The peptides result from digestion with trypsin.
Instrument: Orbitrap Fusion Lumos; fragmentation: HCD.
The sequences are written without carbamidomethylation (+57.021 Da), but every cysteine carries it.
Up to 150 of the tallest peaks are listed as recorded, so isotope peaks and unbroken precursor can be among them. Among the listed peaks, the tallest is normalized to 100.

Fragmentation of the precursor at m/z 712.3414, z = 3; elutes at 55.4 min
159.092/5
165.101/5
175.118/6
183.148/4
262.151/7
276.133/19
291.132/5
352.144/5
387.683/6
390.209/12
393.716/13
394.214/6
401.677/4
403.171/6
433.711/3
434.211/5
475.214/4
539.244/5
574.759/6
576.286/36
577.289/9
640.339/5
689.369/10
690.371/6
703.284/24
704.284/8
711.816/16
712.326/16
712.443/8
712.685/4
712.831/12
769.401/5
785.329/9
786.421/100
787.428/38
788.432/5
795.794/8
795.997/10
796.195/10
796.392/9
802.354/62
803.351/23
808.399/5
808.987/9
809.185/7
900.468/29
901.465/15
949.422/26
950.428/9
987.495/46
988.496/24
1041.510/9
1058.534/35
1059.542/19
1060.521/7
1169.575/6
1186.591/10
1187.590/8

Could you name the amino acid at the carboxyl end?
R (arginine).

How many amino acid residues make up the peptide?
Number of residues: 17.

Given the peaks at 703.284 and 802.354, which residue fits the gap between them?
The spacing of 99.070 matches valine (V), whose residue mass is 99.068.

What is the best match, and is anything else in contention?
K(+114.04)CANDVFQASNPLWQSR
How sure: high, 99%

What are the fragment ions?
Imm-W = 159.092, y1 = 175.118, y2 = 262.151, int FQ = 276.133, b5^2 = 352.144, y3 = 390.209, y6^2 = 393.716, y6^2 isotope = 394.214, b6^2 = 401.677, b2 = 403.171, b7^2 = 475.214, b8^2 = 539.244, b9^2 = 574.759, y4 = 576.286, y4 isotope = 577.289, y5 = 689.369, y5 isotope = 690.371, b5 = 703.284, b5 isotope = 704.284, y6-NH3 = 769.401, b6-NH3 = 785.329, y6 = 786.421, y6 isotope = 787.428, y6 2nd isotope = 788.432, b6 = 802.354, b6 isotope = 803.351, y7 = 900.468, y7 isotope = 901.465, b7 = 949.422, b7 isotope = 950.428, y8 = 987.495, y8 isotope = 988.496, y9-NH3 = 1041.510, y9 = 1058.534, y9 isotope = 1059.542, y10-NH3 = 1169.575, y10 = 1186.591, y10 isotope = 1187.590

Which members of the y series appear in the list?
y1, y2, y3, y4, y5, y6, y7, y8, y9 and y10.

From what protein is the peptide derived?
Tripartite motif-containing protein 54 (Trim54, Q9ERP3), residues 49 to 65.

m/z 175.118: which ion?
You are looking at y1 at m/z 175.118, which corresponds to the last residue (R), charge 1+.